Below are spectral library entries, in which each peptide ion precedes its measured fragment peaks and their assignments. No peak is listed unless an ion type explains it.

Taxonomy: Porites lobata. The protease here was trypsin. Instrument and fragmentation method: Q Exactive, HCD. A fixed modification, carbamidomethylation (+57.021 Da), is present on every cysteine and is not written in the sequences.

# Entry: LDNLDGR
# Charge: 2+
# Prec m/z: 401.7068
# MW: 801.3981
<86.097, 100> [imm(L/I)],
<87.056, 4> [imm(N)],
<88.040, 2> [imm(D)],
<158.093, 2> [y1-NH3],
<175.119, 7> [y1],
<200.140, 2> [int. NL-CO],
<201.123, 10> [a2],
<228.134, 2> [int. NL],
<229.118, 7> [b2],
<230.077, 2> [int. DN],
<232.140, 15> [y2],
<343.161, 1> [b3],
<347.168, 5> [y3],
<460.251, 2> [y4],
<574.294, 10> [y5],
<689.321, 5> [y6]
//
Estimated confidence: 0.99

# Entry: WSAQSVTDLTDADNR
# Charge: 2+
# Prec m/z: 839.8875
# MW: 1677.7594
<159.092, 59> [imm(W)],
<175.119, 32> [y1],
<187.108, 7> [int. SV],
<189.087, 12> [int. TD-CO],
<198.087, 13> [int. QS-H2O],
<199.071, 20> [int. TD-H2O],
<200.103, 21> [int. AQ],
<201.123, 13> [int. VT],
<216.098, 16> [int. QS],
<217.082, 11> [int. TD],
<229.118, 8> [int. DL],
<246.124, 10> [a2],
<256.108, 15> [b2-H2O],
<269.124, 7> [int. SAQ-H2O],
<274.118, 40> [b2],
<287.134, 14> [int. SAQ],
<289.162, 46> [y2],
<327.145, 28> [b3-H2O],
<345.156, 9> [b3],
<404.189, 9> [y3],
<473.213, 9> [b4],
<475.227, 31> [y4],
<590.251, 16> [y5],
<659.309, 10> [b6],
<691.299, 30> [y6],
<804.385, 29> [y7],
<919.409, 38> [y8],
<1002.452, 7> [y9-H2O],
<1020.458, 100> [y9],
<1119.527, 32> [y10],
<1188.545, 7> [y11-H2O],
<1206.560, 64> [y11],
<1317.589, 11> [y12-NH3],
<1334.617, 8> [y12],
<1405.656, 17> [y13],
<1492.686, 11> [y14]
//
Estimated confidence: 0.99